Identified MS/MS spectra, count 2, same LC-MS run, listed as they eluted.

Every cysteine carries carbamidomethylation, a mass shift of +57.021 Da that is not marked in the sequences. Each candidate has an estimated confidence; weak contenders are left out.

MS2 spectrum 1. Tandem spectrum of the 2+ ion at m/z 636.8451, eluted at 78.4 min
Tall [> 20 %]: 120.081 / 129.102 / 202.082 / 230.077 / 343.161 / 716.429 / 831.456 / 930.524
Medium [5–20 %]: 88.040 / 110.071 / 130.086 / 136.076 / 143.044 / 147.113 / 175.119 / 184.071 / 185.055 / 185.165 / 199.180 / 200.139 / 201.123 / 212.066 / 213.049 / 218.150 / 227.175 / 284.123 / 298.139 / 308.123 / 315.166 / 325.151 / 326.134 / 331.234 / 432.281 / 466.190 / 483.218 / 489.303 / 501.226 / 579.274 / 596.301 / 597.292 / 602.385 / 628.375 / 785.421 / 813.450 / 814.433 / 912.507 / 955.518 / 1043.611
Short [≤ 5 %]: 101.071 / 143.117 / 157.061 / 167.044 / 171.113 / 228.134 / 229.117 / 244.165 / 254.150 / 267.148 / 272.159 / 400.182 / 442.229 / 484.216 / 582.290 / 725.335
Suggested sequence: NDLVN(+0.98)NLGTIAK
Estimated confidence: 95%
Close rivals: none in contention
Fragment matches:
mz,ion
88.040,D immonium
129.102,y1-H2O
130.086,y1-NH3
143.117,internal LG-CO
147.113,y1
171.113,internal LG
200.139,y2-H2O
201.123,y2-NH3
202.082,a2
212.066,b2-H2O
213.049,b2-NH3
218.150,y2
228.134,internal NL
229.117,internal DL
230.077,b2
254.150,internal LGT-H2O
272.159,internal LGT
315.166,a3
325.151,b3-H2O
326.134,b3-NH3
331.234,y3
343.161,b3
400.182,internal N(+0.98)NLG
432.281,y4
442.229,b4
489.303,y5
602.385,y6
716.429,y7
813.450,y8-H2O
814.433,y8-NH3
831.456,y8
912.507,y9-H2O
930.524,y9
1043.611,y10

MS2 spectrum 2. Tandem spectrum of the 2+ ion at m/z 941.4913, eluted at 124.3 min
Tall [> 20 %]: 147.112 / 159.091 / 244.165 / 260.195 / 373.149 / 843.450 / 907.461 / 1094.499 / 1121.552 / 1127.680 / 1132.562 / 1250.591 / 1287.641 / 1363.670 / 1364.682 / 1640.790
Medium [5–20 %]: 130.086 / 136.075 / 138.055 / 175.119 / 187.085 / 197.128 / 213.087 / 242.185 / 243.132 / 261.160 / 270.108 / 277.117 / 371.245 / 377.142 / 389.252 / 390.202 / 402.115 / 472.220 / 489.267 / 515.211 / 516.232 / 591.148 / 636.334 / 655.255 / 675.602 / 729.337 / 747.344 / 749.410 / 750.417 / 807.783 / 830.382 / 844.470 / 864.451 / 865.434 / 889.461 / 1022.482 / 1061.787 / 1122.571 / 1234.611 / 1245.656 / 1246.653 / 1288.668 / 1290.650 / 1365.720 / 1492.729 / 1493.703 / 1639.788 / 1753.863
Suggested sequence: KLFELEEQDLFNDLK selected as M+1
Estimated confidence: 99%
Close rivals: none in contention
Fragment matches:
mz,ion
130.086,y1-NH3
147.112,y1
242.185,b2
260.195,y2
371.245,b3-H2O
377.142,internal FND
389.252,b3
390.202,internal LFE
489.267,y4
636.334,y5
749.410,y6
750.417,y6 iso1
864.451,y7
889.461,b7
1121.552,y9
1132.562,b9
1245.656,b10
1246.653,b10 iso1
1250.591,y10
1363.670,y11
1364.682,y11 iso1
1492.729,y12
1639.788,y13
1640.790,y13 iso1

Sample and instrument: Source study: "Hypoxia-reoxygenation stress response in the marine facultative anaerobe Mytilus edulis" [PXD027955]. Biological source: Mytilus edulis. The study tests how isolated mitochondria of the blue mussel respond to acute hypoxia-reoxygenation stress (10 min anoxia then 15 min reoxygenation) compared with normoxic controls. Enriched mitochondrial phosphoproteins were analysed by label-free LC-MS/MS in five biological replicates per condition. The sample: material: digestive gland mitochondria; extract: phosphoprotein enrichment; treatment: hypoxia-reoxygenation (10 min anoxia, 15 min reoxygenation). Enzyme used for proteolysis: trypsin. Analysis was carried out on Q Exactive.